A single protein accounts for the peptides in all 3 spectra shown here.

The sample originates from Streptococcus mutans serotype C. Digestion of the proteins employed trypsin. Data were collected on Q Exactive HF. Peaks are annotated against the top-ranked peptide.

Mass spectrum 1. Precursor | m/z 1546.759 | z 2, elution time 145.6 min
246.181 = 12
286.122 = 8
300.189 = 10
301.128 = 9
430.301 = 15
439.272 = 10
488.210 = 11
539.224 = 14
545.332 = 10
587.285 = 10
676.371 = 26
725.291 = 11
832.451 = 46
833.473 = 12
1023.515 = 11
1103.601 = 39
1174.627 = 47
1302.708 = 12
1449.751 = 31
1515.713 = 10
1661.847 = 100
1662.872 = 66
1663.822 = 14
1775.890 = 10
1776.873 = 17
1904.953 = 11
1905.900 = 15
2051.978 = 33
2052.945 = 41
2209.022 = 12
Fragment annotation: y2 at 246.181; y4 at 430.301; y5 at 545.332; y6 at 676.371; y8 at 832.451; y11 at 1103.601; y12 at 1174.627; y13 at 1302.708; y14 at 1449.751; y16 at 1661.847; y17 at 1775.890; y18 at 1904.953; y19 at 2051.978; b3 at 300.189; b10-H2O at 1023.515; GPM internal at 286.122; WN internal at 301.128; FENP internal at 488.210
Call: TVVWNGPMGVFENPDFQAGTIGVMDAIVK - high

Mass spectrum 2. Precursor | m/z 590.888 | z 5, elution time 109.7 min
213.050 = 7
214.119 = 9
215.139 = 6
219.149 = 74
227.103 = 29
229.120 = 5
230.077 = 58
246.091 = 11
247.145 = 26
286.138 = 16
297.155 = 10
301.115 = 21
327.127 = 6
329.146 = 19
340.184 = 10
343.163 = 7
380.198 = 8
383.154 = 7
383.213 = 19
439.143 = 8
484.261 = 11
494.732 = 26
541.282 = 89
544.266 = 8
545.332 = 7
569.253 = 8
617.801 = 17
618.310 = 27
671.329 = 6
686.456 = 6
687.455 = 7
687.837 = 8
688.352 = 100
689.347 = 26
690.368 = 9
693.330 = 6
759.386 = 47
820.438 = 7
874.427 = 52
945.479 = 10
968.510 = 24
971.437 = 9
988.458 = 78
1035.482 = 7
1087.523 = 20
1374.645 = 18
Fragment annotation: y3 at 383.213; y4 at 484.261; y5 at 541.282; y6 at 688.352; y7 at 759.386; y7++ at 380.198; y9 at 988.458; y9++ at 494.732; y10 at 1087.523; y10++ at 544.266; y11++ at 617.801; b2 at 230.077; b3 at 327.127; b5 at 569.253; b12++ at 687.837; y6-NH3 at 671.329; y9-NH3 at 971.437; b2-NH3 at 213.050; b4-NH3 at 439.143; VN internal at 214.119; FV-CO internal at 219.149; PE internal at 227.103; FV internal at 247.145; LGD internal at 286.138; NDA internal at 301.115; VND internal at 329.146; PEL internal at 340.184; LGDG internal at 343.163
Call: NDPELGKYWASLGDGIFVNDAFGTAHR - high

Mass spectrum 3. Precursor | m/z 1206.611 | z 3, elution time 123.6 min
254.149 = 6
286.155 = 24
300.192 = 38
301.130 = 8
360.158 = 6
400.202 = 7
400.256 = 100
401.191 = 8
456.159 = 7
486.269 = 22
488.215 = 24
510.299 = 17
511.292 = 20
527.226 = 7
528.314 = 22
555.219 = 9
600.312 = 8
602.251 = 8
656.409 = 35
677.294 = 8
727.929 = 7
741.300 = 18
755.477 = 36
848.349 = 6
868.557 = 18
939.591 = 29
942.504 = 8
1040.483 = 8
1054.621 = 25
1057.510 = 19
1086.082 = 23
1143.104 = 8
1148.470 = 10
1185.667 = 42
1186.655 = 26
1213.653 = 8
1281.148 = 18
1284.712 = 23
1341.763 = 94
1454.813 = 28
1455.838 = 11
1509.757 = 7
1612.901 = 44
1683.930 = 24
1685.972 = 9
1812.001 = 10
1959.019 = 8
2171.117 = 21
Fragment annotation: y4 at 400.256; y5 at 528.314; y6 at 656.409; y7 at 755.477; y8 at 868.557; y9 at 939.591; y10 at 1054.621; y11 at 1185.667; y12 at 1284.712; y13 at 1341.763; y14 at 1454.813; y14++ at 727.929; y16 at 1612.901; y17 at 1683.930; y18 at 1812.001; y21 at 2171.117; y21++ at 1086.082; y22++ at 1143.104; y24++ at 1281.148; y29++ at 1509.757; b3 at 300.192; b4 at 486.269; b5 at 600.312; b10 at 1057.510; y5-NH3 at 511.292; b10-NH3 at 1040.483; PGV internal at 254.149; VW internal at 286.155; WN internal at 301.130; FENP internal at 488.215; PM[Oxidation]GVFE internal at 677.294
Call: TVVWNGPM[Oxidation]GVFENPDFQAGTIGVMDAIVKQPGVK - high

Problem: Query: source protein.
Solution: Phosphoglycerate kinase (pgk, Q8DVV2).

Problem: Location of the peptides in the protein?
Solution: NDPELGKYWASLGDGIFVNDAFGTAHR (131-157), TVVWNGPMGVFENPDFQAGTIGVMDAIVK (316-344), TVVWNGPMGVFENPDFQAGTIGVMDAIVKQPGVK (316-349).

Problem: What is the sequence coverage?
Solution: Of the 398 residues in the protein, the peptides cover 61, or 15%.